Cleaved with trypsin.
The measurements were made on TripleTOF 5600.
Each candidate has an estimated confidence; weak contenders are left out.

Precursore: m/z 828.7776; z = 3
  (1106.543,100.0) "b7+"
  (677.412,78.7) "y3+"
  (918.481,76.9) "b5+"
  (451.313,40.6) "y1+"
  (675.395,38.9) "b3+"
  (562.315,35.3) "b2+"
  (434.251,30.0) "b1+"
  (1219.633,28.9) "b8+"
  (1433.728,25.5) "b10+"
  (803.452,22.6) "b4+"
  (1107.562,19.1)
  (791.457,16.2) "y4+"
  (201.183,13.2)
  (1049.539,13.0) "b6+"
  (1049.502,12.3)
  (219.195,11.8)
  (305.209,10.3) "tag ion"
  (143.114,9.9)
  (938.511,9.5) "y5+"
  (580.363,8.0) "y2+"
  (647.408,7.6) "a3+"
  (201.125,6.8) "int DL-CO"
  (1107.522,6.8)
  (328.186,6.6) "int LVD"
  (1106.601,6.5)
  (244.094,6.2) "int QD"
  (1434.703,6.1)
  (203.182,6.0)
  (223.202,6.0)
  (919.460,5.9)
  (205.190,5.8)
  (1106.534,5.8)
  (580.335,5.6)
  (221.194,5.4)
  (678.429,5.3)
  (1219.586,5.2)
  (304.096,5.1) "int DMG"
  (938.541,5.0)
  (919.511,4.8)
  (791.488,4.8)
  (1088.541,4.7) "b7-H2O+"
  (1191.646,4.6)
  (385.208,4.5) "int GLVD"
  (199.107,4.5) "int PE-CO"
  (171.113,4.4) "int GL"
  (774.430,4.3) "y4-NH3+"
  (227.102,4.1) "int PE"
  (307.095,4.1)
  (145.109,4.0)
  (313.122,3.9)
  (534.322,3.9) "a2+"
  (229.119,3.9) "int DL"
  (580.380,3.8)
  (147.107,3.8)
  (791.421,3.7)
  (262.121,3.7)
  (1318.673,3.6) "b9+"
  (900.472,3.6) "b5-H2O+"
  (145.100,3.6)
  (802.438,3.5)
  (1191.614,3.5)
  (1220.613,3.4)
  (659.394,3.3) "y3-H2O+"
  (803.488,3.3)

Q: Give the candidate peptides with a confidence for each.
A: [iTRAQ8plex]-EQLQDMGLVDLFNPEK[iTRAQ8plex]
Estimated confidence: 99%

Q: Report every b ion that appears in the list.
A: b1, b2, b3, b4, b5, b6, b7, b8, b9 and b10.

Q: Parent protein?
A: Serpin family C member 1 (SERPINC1, A0ABI7WBG2), residues 410 to 425.